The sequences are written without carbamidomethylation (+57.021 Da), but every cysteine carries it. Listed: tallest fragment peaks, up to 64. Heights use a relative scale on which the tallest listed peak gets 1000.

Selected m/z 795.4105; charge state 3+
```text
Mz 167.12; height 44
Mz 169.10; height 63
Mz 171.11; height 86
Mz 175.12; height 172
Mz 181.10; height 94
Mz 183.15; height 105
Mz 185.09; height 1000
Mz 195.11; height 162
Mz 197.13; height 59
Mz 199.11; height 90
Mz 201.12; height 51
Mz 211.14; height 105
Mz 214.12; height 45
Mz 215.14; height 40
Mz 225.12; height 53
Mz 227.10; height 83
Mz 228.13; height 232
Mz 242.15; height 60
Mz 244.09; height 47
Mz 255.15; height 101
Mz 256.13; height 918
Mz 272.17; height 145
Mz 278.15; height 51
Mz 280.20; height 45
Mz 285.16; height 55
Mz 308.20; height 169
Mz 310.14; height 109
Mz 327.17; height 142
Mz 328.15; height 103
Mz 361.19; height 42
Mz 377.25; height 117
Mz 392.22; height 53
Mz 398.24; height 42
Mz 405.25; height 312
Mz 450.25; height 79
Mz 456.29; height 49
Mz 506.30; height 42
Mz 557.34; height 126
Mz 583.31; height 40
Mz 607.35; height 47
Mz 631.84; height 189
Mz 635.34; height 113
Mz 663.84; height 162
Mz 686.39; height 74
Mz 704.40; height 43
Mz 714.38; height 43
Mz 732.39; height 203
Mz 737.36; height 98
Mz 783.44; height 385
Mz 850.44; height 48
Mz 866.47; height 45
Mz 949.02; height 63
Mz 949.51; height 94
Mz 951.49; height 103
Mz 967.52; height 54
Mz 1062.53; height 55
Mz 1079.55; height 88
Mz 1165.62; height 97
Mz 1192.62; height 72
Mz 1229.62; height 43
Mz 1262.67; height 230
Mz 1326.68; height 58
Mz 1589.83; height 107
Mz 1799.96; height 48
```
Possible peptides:
1. [+42.0106]-AAAAPPPLPTEPPTTM[+15.9949]PETALPR: secure
Mods: acetylation on the N-terminus and oxidation on M16
Chemical formula: C106H170N26O34S
Calculated monoisotopic mass: 2383.2093 Da
Observed mass: 2383.210 Da
Assignments: b2 (185.09), b3 (256.13), y7 (783.44), int PPPL (405.25), a3 (228.13), y12-CH4SO (1262.67), y12-CH4SO 2+ (631.84), y1 (175.12), int PPL (308.20), int PP (195.11), y12 2+ (663.84), y2 (272.17), b4 (327.17), y5 (557.34), int PPLPTE (635.34), int PTE-H2O (310.14), int PL-CO (183.15), int PL (211.14), int PTE (328.15), y2-NH3 (255.15), y11-CH4SO (1165.62), int PT-H2O (181.10), int PT (199.11), int EP (227.10), y6 (686.39), precursor 2+ (1192.62), int AP (169.10), y12 (1326.68), y9-CH4SO (967.52), y7 2+ (392.22), y4 (456.29), y17-CH4SO (1799.96), y8-CH4SO (866.47), int AAA (214.12), int PP-CO (167.12), y11 (1229.62), int PPLPT (506.30)
Likely also present: LGVQLQTIATDFQR/2 at m/z 795.44, with b2 (171.11), b4 (398.24), y3 (450.25), y6 (737.36), y7 (850.44), y8 (951.49), y9 (1079.55)

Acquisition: The sample was digested using trypsin. Frag. method: HCD.